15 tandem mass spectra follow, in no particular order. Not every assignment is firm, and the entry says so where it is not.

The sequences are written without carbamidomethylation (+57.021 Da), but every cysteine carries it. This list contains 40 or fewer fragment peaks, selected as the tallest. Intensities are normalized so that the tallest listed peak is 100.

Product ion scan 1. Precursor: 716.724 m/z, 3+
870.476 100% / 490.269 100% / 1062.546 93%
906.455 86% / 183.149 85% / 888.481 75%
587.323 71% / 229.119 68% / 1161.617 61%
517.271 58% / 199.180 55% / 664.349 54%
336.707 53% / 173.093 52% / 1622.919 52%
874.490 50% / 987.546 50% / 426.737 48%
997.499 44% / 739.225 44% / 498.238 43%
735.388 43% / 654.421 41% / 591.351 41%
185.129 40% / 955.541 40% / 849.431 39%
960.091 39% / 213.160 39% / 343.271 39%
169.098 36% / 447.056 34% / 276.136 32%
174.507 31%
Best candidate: KVFDPITSVVGVGNATDSTKL
Est. probability: 90%
Molecular formula: C95H158N24O32
Matched intensity: 45%
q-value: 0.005
Fragment ions: 173.093 int. AT | 490.269 b(4)+ | 587.323 b(5)+ | 664.349 y(6)+ | 735.388 y(7)+ | 849.431 y(8)+ | 870.476 b(8)-H2O+ | 888.481 b(8)+ | 906.455 y(9)+ | 987.546 b(9)+ | 1062.546 y(11)+ | 1161.617 y(12)+

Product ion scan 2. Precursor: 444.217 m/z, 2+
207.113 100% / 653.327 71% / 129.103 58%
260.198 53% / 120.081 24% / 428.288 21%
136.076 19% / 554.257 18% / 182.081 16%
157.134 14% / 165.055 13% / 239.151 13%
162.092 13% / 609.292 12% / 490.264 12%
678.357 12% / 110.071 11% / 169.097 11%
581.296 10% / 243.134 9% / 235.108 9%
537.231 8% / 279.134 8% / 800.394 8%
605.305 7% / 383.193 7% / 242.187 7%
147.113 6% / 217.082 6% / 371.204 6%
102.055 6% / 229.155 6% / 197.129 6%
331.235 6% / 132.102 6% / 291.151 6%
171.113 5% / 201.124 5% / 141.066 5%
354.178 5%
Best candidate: SFVRDTY
Est. probability: 95%
Molecular formula: C40H58N10O13
Matched intensity: 46%
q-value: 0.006
Fragment ions: 120.081 imm. F | 136.076 imm. Y | 182.081 y(1)+ | 207.113 a(2)+ | 217.082 int. DT | 235.108 b(2)+ | 371.204 int. VRD | 537.231 y(4)-NH3+ | 554.257 y(4)+ | 605.305 b(5)+ | 653.327 y(5)+ | 800.394 y(6)+

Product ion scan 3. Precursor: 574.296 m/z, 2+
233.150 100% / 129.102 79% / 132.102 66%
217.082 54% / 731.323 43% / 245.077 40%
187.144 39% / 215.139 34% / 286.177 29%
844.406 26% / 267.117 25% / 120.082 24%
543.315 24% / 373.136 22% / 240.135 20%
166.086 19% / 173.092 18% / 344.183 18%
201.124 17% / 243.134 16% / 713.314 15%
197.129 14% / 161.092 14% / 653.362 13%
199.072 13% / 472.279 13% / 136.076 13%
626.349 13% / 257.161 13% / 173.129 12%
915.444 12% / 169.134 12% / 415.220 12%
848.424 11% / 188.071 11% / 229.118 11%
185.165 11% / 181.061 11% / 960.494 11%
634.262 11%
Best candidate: DEQKTELATL
Est. probability: 98%
Molecular formula: C48H82N12O20
Matched intensity: 55%
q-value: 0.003
Fragment ions: 132.102 y(1)+ | 173.092 int. AT | 215.139 y(2)-H2O+ | 217.082 a(2)+ | 233.150 y(2)+ | 243.134 int. EL | 245.077 b(2)+ | 257.161 int. QK | 286.177 y(3)-H2O+ | 344.183 int. TEL | 373.136 b(3)+ | 415.220 int. TELA | 472.279 int. KTEL | 713.314 b(6)-H2O+ | 731.323 b(6)+ | 844.406 b(7)+ | 915.444 b(8)+

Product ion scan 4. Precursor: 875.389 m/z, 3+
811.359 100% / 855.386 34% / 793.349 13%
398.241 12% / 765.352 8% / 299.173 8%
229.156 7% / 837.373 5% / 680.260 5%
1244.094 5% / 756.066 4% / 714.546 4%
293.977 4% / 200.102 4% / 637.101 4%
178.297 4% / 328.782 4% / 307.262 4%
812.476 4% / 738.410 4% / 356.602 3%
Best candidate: not identified

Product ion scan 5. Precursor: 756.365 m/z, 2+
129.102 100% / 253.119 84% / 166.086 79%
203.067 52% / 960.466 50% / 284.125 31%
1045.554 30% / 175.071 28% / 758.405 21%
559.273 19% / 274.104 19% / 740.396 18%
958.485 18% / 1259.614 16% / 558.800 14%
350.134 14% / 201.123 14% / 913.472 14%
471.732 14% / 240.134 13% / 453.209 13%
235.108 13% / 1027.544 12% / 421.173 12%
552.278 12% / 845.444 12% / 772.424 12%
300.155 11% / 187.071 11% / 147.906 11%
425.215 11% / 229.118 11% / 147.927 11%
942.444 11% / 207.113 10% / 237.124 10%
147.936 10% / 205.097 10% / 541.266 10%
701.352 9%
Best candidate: DSVKEKASDIADSF
Est. probability: 99%
Molecular formula: C64H102N16O26
Matched intensity: 62%
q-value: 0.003
Fragment ions: 166.086 y(1)+ | 175.071 a(2)+ | 187.071 int. AD | 201.123 int. DI-CO | 203.067 b(2)+ | 229.118 int. DI | 235.108 y(2)-H2O+ | 253.119 y(2)+ | 274.104 int. ASD | 284.125 b(3)-H2O+ | 300.155 int. DIA | 350.134 y(3)-H2O+ | 421.173 y(4)-H2O+ | 471.732 b(9)-H2O++ | 541.266 b(5)-H2O+ | 559.273 b(5)+ | 740.396 b(7)-H2O+ | 758.405 b(7)+ | 845.444 b(8)+ | 960.466 b(9)+ | 1259.614 b(12)+

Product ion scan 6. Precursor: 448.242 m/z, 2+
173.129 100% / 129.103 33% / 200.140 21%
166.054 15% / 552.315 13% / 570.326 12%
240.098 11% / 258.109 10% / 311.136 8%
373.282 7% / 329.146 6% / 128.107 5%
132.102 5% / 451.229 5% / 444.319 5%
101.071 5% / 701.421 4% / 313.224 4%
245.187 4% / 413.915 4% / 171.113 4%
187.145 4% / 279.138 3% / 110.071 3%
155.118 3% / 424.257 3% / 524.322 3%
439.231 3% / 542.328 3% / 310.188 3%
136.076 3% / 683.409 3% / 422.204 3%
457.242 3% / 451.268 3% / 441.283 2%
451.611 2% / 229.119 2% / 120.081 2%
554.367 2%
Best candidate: no reliable match

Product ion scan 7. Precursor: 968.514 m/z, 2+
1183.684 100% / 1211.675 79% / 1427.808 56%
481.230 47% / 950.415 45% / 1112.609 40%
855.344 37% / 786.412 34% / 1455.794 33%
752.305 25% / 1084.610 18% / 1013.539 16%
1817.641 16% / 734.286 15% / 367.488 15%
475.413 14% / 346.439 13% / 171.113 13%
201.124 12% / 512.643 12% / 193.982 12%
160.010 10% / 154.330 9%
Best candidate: RLVQSSDQVVVPFPTTY
Est. probability: 90%
Molecular formula: C88H138N22O27
Matched intensity: 63%
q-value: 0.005
Fragment ions: 481.230 y(4)+ | 786.412 b(7)+ | 1013.539 b(9)+ | 1084.610 a(10)+ | 1112.609 b(10)+ | 1183.684 a(11)+ | 1211.675 b(11)+ | 1427.808 a(13)+ | 1455.794 b(13)+

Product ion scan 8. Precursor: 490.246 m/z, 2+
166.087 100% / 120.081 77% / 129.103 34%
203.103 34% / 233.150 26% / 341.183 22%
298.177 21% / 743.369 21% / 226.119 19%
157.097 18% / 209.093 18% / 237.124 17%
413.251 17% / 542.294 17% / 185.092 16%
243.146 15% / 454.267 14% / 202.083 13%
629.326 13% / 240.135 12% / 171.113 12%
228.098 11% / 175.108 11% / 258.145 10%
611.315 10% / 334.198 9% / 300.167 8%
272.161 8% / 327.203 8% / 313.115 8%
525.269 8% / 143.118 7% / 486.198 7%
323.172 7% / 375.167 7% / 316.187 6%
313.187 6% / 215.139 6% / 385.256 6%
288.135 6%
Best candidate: NKGLESNAF
Est. probability: 99%
Molecular formula: C42H66N12O15
Matched intensity: 53%
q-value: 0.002
Fragment ions: 120.081 imm. F | 143.118 int. GL-CO | 166.087 y(1)+ | 171.113 int. GL | 202.083 int. SN | 226.119 b(2)-NH3+ | 237.124 y(2)+ | 243.146 b(2)+ | 300.167 b(3)+ | 385.256 a(4)+ | 413.251 b(4)+ | 525.269 b(5)-NH3+ | 542.294 b(5)+ | 611.315 b(6)-H2O+ | 629.326 b(6)+ | 743.369 b(7)+

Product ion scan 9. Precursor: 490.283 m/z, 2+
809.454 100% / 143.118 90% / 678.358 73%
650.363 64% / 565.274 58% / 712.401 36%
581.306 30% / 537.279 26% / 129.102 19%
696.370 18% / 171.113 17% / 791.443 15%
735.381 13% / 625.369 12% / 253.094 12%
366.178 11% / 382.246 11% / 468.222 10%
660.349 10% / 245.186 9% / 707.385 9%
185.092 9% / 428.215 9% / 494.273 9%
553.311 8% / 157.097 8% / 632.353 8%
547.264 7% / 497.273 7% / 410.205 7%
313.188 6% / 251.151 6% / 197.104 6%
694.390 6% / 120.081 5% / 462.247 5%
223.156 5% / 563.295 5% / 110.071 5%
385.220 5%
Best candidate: GLPSKDHIL
Est. probability: 98%
Molecular formula: C44H74N12O13
Matched intensity: 71%
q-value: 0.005
Fragment ions: 110.071 imm. H | 143.118 a(2)+ | 157.097 int. PS-CO | 171.113 b(2)+ | 185.092 int. PS | 223.156 int. HI-CO | 245.186 y(2)+ | 251.151 int. HI | 253.094 int. DH | 313.188 y(5)++ | 366.178 int. DHI | 382.246 y(3)+ | 428.215 int. PSKD | 468.222 int. SKDH | 494.273 int. KDHI | 497.273 y(4)+ | 565.274 int. PSKDH | 625.369 y(5)+ | 678.358 int. PSKDHI | 694.390 y(6)-H2O+ | 707.385 a(7)+ | 712.401 y(6)+ | 735.381 b(7)+ | 791.443 y(7)-H2O+ | 809.454 y(7)+

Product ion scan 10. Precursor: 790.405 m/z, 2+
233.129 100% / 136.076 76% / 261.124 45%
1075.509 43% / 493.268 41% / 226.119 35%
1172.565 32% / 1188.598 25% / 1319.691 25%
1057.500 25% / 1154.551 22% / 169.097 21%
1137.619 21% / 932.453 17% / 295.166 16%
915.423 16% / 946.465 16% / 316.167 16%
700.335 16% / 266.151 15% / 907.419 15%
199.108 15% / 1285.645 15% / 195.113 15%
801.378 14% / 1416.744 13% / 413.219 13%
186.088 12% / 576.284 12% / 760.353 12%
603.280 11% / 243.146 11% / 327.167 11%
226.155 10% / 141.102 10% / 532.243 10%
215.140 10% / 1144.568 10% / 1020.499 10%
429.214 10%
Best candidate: YPPAFSEATNKEIL
Est. probability: 80%
Fragment ions: 136.076 imm. Y | 233.129 a(2)+ | 261.124 b(2)+ | 266.151 int. PPA | 316.167 int. PAF | 413.219 int. PPAF | 429.214 b(4)+ | 532.243 int. PAFSE | 576.284 b(5)+ | 603.280 int. PAFSEA | 1319.691 y(12)+ | 1416.744 y(13)+

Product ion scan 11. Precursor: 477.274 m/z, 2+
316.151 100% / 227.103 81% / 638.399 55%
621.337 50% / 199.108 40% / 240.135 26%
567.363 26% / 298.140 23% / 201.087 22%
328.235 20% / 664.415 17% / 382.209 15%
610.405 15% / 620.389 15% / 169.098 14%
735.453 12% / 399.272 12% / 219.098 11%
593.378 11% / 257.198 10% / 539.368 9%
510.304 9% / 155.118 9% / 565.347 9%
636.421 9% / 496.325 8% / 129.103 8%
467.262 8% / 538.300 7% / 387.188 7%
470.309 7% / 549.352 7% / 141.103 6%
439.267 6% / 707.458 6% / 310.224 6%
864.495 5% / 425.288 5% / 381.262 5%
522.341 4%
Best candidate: none found

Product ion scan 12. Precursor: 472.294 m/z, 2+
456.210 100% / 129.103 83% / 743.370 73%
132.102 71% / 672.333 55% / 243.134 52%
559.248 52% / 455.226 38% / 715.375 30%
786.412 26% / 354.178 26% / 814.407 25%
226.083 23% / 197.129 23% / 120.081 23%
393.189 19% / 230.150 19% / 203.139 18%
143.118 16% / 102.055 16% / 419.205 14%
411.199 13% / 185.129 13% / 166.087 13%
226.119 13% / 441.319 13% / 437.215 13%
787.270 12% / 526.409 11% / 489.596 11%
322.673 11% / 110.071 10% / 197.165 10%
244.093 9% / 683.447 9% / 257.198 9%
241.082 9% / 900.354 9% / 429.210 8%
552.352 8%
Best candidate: KKAIIEEL
Est. probability: 80%
Fragment ions: 102.055 imm. E | 132.102 y(1)+ | 243.134 y(2)-H2O+ | 257.198 b(2)+ | 441.319 b(4)+ | 683.447 b(6)+

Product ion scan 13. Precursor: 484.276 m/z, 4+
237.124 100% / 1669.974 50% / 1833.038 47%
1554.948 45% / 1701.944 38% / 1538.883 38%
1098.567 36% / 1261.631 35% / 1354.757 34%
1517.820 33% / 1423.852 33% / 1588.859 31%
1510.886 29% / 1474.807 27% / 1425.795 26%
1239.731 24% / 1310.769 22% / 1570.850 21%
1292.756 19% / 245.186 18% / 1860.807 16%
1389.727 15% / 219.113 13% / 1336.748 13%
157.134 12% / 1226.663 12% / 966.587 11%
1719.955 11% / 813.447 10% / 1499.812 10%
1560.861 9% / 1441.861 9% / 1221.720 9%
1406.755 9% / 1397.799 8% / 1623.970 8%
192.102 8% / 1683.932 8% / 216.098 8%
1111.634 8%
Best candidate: TYDERKQRVADKKALL
Est. probability: 90%
Molecular formula: C84H144N26O26
Matched intensity: 28%
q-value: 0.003
Fragment ions: 237.124 a(2)+ | 245.186 y(2)+ | 1554.948 y(13)+ | 1669.974 y(14)+ | 1833.038 y(15)+

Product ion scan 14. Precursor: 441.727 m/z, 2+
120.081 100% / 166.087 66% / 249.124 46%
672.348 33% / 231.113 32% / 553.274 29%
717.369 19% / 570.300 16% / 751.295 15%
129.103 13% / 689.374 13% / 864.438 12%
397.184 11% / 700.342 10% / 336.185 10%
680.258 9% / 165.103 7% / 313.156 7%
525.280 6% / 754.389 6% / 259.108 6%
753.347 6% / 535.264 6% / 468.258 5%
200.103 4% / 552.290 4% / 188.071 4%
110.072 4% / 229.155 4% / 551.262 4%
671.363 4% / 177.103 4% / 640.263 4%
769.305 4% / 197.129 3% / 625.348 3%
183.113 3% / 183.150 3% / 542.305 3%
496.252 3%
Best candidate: QERVGFF
Est. probability: 90%
Molecular formula: C41H59N11O11
Matched intensity: 54%
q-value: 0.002
Fragment ions: 120.081 imm. F | 166.087 y(1)+ | 313.156 y(2)+ | 397.184 b(3)-NH3+ | 496.252 b(4)-NH3+ | 542.305 a(5)+ | 552.290 b(5)-H2O+ | 553.274 b(5)-NH3+ | 570.300 b(5)+ | 625.348 y(5)+ | 689.374 a(6)+ | 700.342 b(6)-NH3+ | 717.369 b(6)+ | 754.389 y(6)+

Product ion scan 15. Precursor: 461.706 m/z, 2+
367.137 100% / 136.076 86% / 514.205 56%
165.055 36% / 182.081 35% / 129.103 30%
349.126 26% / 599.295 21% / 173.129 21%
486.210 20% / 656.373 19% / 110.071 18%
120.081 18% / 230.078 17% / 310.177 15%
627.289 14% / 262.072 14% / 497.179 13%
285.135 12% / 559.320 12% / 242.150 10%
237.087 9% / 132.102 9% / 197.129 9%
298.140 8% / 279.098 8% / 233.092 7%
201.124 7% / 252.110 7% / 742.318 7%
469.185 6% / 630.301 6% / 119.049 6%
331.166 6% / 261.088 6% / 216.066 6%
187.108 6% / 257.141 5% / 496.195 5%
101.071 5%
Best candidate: DNHFINY
Est. probability: 90%
Molecular formula: C42H55N11O13
Matched intensity: 64%
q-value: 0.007
Fragment ions: 110.071 imm. H | 120.081 imm. F | 136.076 imm. Y | 182.081 y(1)+ | 230.078 b(2)+ | 252.110 int. NH | 257.141 int. HF-CO | 279.098 y(2)-NH3+ | 285.135 int. HF | 349.126 b(3)-H2O+ | 367.137 b(3)+ | 486.210 a(4)+ | 496.195 b(4)-H2O+ | 497.179 b(4)-NH3+ | 514.205 b(4)+ | 599.295 a(5)+ | 627.289 b(5)+

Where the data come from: Material from Caenorhabditis elegans was analysed. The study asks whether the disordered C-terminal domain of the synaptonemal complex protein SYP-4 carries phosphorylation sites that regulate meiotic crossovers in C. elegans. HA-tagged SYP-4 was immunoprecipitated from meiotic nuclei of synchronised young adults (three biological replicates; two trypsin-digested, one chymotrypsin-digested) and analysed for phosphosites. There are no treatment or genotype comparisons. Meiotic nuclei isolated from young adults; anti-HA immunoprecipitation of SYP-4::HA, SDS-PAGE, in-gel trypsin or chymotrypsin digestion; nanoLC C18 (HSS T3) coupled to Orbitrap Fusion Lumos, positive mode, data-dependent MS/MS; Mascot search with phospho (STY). The proteins had been digested by chymotrypsin.